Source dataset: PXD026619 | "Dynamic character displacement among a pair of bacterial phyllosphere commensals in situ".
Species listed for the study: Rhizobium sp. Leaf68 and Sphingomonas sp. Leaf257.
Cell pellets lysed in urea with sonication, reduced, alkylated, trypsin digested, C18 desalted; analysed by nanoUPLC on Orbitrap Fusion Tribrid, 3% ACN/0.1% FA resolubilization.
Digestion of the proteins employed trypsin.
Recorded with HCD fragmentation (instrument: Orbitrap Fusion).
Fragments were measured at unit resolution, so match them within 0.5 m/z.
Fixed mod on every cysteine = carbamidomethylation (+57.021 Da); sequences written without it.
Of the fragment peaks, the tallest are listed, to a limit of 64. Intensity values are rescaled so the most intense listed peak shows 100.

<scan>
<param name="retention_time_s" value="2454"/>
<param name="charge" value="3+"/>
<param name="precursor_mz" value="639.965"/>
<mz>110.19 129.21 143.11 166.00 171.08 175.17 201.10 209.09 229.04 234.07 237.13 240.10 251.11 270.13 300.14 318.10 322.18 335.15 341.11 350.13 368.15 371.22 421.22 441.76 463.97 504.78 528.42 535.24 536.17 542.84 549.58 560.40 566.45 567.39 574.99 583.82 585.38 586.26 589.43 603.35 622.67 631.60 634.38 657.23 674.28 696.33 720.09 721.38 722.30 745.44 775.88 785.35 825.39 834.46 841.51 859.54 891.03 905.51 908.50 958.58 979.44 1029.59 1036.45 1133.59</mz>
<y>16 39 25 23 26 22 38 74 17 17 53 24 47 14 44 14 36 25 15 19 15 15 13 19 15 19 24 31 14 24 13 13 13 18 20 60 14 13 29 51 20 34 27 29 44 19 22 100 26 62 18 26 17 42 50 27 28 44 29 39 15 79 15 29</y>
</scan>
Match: HVMCEKPMAISVAECR
Confidence in the match: firm, 99%
Runners-up: -
Bonds covered: 14 of 15; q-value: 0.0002; Protein: Gfo/Idh/MocA family oxidoreductase (N4G62_03175, A0ABU5LMS4); Protein positions: 125-140
What each peak is: y6 721.38 | a2 209.09 | b2 237.13 | y14^2 841.51 | y8 905.51 | y7 834.46 | y11^2 631.60 | y4 535.24 | y10 1133.59 | b5 657.23 | y15^2 891.03 | y5 634.38 | b6 785.35 | y6 iso1 722.30 | y2 335.15 | b9^2 542.84 | y1 175.17 | b7^2 441.76 | y12^2 696.33 | b3-18 350.13 | y10^2 567.39 | y13^2 775.88 | y9 1036.45 | b3 368.15 | y4 iso1 536.17